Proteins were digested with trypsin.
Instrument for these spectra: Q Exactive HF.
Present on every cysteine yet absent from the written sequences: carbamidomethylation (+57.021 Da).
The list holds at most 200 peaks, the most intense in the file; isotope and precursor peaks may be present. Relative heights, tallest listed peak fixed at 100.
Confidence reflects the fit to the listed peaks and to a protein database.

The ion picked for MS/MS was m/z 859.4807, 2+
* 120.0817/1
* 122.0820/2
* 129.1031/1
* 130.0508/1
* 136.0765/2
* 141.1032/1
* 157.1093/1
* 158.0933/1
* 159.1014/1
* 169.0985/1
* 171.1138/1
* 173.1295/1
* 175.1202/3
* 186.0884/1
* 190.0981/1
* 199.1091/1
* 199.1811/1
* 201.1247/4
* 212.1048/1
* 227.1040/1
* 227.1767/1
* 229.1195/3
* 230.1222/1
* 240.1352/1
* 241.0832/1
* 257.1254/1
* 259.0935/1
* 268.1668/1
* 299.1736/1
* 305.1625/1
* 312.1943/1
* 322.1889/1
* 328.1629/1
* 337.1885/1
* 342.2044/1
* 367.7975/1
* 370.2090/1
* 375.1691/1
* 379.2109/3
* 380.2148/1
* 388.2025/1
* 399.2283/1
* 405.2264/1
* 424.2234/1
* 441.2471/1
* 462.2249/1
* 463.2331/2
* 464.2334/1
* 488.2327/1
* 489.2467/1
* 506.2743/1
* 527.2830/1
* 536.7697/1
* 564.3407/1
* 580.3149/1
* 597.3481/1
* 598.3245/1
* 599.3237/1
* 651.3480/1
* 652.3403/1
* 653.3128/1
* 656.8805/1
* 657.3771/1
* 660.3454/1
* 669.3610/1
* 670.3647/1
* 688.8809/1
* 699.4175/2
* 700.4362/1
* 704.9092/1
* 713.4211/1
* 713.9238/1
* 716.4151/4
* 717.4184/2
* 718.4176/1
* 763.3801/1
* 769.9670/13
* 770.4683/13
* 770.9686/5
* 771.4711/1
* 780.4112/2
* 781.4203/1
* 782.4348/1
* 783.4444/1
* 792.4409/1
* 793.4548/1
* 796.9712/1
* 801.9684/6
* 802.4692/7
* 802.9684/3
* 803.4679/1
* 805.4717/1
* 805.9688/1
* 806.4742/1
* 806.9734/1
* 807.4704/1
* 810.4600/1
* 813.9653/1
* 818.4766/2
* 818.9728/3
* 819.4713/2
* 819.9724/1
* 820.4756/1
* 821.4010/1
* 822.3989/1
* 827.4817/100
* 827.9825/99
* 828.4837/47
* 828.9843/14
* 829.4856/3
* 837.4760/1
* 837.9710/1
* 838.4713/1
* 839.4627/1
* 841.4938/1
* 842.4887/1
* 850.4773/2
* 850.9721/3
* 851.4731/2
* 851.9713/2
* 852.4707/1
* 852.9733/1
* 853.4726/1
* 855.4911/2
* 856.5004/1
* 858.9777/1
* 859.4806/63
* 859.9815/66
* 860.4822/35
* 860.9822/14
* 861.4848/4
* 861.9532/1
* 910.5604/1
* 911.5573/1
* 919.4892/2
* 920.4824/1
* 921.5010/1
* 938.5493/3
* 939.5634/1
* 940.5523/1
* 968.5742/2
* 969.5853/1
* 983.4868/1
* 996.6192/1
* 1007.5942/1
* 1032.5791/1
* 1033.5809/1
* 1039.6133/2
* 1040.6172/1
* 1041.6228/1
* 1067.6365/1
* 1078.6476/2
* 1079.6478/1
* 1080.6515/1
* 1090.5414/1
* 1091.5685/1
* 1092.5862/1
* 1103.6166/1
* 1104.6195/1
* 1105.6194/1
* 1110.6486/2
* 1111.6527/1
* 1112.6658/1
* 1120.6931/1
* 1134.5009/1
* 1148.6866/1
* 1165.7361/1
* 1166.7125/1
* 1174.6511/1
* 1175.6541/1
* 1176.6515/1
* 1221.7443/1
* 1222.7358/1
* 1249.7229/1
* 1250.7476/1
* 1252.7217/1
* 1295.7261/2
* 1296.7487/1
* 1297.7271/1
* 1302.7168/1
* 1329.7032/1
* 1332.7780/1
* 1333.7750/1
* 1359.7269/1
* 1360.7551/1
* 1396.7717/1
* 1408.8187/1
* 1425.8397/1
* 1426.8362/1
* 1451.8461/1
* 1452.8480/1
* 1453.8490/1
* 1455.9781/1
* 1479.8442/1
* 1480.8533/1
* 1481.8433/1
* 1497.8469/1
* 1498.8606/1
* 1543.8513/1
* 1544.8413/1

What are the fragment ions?
prec-CH4SO++ = 827.4817, prec-CH4SO++ iso1 = 827.9825, prec++ iso1 = 859.9815, prec++ = 859.4806, prec-CH4SO++ iso2 = 828.4837, prec++ iso2 = 860.4822, prec-CH4SO++ iso3 = 828.9843, prec++ iso3 = 860.9822, y14-CH4SO++ iso1 = 770.4683, y14-CH4SO++ = 769.9670, y14++ iso1 = 802.4692, y14++ = 801.9684, y14-CH4SO++ iso2 = 770.9686, y6-CH4SO = 716.4151, a2 = 201.1247, b2 = 229.1195, y1 = 175.1202, y14++ iso2 = 802.9684, prec-NH3++ = 850.9721, b9 = 938.5493, y6 = 780.4112, prec-H2O++ = 850.4773, prec-NH3++ iso2 = 851.9713, prec-NH3++ iso1 = 851.4731, y6-CH4SO iso1 = 717.4184, y7-NH3 = 919.4892, y14-CH4SO++ iso3 = 771.4711, y9-NH3 = 1103.6166, b3 = 342.2044, prec-NH3++ iso3 = 852.4707, y12-NH3 = 1359.7269, y10-NH3 = 1174.6511, y2 = 322.1889, imm(F) = 120.0817, b14-CH4SO = 1479.8442, y10-NH3 iso1 = 1175.6541, y9-NH3 iso1 = 1104.6195, b7 = 669.3610, y6 iso1 = 781.4203, y8-NH3 = 1032.5791, y14++ iso3 = 803.4679, b6 = 598.3245, b4 = 399.2283, b14-CH4SO iso1 = 1480.8533, y2-NH3 = 305.1625, a12 = 1221.7443, b13-CH4SO = 1332.7780, y1-NH3 = 158.0933, b11 = 1148.6866, b12 = 1249.7229, y8-NH3 iso1 = 1033.5809, y13-CH4SO = 1425.8397, b7-NH3 = 652.3403, b6-H2O = 580.3149, y10-NH3 iso2 = 1176.6515, b6 iso1 = 599.3237, b5 = 527.2830, b13-CH4SO iso1 = 1333.7750, b7-H2O = 651.3480, y12-CH4SO++ = 656.8805, b14 = 1543.8513, y4-CH4SO = 506.2743, y6-NH3 = 763.3801, y3-CH4SO = 405.2264, y12++ = 688.8809, b2 iso1 = 230.1222, b7 iso1 = 670.3647, y13-CH4SO iso1 = 1426.8362, y14-NH3++ = 793.4548, a11 = 1120.6931, b13 = 1396.7717, y11-NH3 = 1302.7168, y12-CH4SO++ iso1 = 657.3771, y9-NH3 iso2 = 1105.6194, y6-CH4SO iso2 = 718.4176, y1-H2O = 157.1093

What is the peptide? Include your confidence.
DLLGQAAIRPLTM[Oxidation]FR
Reliability: 99%

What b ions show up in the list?
b2, b3, b4, b5, b6, b7, b9, b11, b12, b13 and b14.

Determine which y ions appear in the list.
y1, y2, y6, y12 and y14.

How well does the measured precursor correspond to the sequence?
+7.2 ppm, based on a calculated m/z of 859.4745.